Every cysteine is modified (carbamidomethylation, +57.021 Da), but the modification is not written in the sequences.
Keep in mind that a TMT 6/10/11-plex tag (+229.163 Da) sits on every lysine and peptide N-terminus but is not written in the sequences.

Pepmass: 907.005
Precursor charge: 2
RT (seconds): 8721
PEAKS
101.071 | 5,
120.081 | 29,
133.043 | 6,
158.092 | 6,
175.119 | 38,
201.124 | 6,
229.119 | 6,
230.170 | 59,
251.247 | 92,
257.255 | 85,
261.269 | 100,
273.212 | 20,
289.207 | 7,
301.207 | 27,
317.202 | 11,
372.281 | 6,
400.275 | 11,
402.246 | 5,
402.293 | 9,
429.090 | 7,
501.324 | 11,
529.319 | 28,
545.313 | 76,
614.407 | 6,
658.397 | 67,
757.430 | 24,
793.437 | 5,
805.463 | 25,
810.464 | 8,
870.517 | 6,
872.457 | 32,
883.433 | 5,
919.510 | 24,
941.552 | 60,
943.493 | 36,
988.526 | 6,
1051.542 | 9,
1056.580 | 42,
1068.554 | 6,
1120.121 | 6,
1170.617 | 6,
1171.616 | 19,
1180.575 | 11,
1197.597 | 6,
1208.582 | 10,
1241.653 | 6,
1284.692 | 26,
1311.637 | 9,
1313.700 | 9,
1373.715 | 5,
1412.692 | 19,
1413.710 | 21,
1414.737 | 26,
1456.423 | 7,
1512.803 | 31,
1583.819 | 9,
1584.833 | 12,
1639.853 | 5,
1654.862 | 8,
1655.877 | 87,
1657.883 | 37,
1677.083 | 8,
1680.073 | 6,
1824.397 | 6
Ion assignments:
175.12: y1
402.25: y3
870.52: y9
941.55: y10
1171.62: y12
1284.69: y13
1512.80: y15
301.21: b1
400.28: b2
529.32: b3
757.43: b5
872.46: b6
943.49: b7
1056.58: b8
1170.62: b10
1241.65: b11
158.09: y1-NH3
273.21: a1
372.28: a2
101.07: Q immonium
230.17: tag ion
Rank 1: AVELDDALGGAAVQVR 99%
Chemical formula: C75[13C]4H134N21[15N]O26 | Matched intensity: 35% | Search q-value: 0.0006 | Observed mass: 1811.995 Da

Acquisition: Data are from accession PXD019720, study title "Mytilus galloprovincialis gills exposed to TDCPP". Organism(s): Mytilus galloprovincialis. Experimental condition: run type: fraction series; material: gills; mixed conditions: control, solvent control (acetone) and TDCPP 10 µg/L at 7 and 28 days; extract: high pH reversed-phase peptide fraction; fraction: fraction 3. The sample was digested using trypsin. Spectra from LTQ Orbitrap Elite.